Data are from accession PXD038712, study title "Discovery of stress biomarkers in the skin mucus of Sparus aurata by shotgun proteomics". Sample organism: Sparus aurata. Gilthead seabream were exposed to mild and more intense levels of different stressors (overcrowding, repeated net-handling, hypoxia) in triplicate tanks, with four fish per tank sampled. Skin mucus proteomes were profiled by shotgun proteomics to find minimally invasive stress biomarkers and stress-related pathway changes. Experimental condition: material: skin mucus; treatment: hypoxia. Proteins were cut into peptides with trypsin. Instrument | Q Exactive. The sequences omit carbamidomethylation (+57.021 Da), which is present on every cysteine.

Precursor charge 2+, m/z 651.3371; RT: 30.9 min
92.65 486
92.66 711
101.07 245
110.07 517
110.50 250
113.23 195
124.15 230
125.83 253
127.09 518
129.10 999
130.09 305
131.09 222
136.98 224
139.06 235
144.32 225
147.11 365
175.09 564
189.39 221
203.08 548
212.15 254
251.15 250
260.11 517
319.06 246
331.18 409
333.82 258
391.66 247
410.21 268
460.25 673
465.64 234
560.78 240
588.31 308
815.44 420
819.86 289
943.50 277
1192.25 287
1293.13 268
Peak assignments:
  129.10 y1-H2O
  460.25 y4
  175.09 a2
  203.08 b2
  260.11 b3
  815.44 y7
  147.11 y1
  588.31 y5
  130.09 y1-NH3
  943.50 y8
  101.07 imm. Q
Best candidate: AMGVQNLQAQNK
Certainty: high, 99%
Other possibilities: none
Calculated monoisotopic mass: 1300.6558 Da
Precursor mass error: +3.0 ppm
Bond coverage: 7 of 11
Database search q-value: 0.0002
Protein match: IQ motif containing GTPase activating protein 1 (IQGAP1, A0A671W2W0)
Residues: 425-436
Measured neutral mass: 1300.660 Da